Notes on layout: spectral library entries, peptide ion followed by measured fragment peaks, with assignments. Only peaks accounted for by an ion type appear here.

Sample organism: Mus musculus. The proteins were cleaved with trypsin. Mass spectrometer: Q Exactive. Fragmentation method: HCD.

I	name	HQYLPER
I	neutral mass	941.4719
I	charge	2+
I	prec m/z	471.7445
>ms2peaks
394.207[5] [y6-H2O^2]
401.215[15] [y3]
514.302[13] [y4]
677.362[100] [y5]
788.394[4] [y6-NH3]
805.417[16] [y6]
Certainty: confident, 98%

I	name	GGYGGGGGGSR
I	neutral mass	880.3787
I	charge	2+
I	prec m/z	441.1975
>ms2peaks
376.199[11] [y4]
433.220[15] [y5]
490.239[28] [y6]
547.260[44] [y7]
604.279[100] [y8]
Certainty: confident, 99%